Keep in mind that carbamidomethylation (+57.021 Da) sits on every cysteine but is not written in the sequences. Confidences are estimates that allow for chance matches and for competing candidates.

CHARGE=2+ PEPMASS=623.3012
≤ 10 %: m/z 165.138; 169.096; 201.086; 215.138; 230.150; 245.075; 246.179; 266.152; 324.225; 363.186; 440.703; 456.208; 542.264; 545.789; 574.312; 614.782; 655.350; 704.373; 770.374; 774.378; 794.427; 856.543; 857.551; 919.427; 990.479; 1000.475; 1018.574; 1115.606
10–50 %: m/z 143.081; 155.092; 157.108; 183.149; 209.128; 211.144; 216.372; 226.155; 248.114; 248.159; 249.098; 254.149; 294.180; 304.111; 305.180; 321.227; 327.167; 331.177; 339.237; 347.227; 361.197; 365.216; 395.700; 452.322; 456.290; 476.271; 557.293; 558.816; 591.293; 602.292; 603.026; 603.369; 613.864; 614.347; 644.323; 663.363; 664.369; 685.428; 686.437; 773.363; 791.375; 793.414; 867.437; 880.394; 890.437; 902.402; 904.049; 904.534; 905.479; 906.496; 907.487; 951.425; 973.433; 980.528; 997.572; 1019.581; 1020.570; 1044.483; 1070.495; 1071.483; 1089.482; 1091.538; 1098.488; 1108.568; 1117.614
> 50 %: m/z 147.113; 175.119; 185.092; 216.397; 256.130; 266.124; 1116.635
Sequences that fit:
1. [Acetyl]-AAAAEESGWRR 99%
PTMs: acetylation on the N-terminus
Calculated monoisotopic mass: 1244.5898 Da
Mass error: -1.6 ppm
Explained intensity: 21%
Backbone bonds with an ion: 7 of 10
Protein match: Pyrroline-5-carboxylate reductase 3 (PYCR3, Q58D08)
Residues: 2-12
Neutral mass: 1244.588 Da
Order taken from the database: A1-A2, G8-R10
Identified fragments:
- y1, 175.119
- b3, 256.130
- b2, 185.092
- b4, 327.167
- y8-NH3, 973.433
- y5(2+), 331.177
- y7-NH3, 902.402
- y5-NH3, 644.323
- b10, 1071.483
- y6-NH3, 773.363
- y6(2+), 395.700
- y4-NH3, 557.293
- y9-NH3, 1044.483
- y1-H2O, 157.108
- y4, 574.312
- b5, 456.208
- y7, 919.427
- y8, 990.479
- prec-NH3(2+), 614.782
Looks chimeric with: HQLYIDETVK [z=2] - y1 147.113, y2 246.179, b2 266.124, y3 347.227, y4 476.271, y5 591.293, y8 980.528, b8 1000.475

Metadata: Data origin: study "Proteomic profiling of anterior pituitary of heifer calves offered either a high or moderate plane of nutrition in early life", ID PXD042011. Species of origin: Bos taurus. Conditions of this sample: material: anterior pituitary; time: 21 weeks of age. Peptides were produced with trypsin as the protease. Instrument used: Q Exactive HF. Fragmentation used: HCD.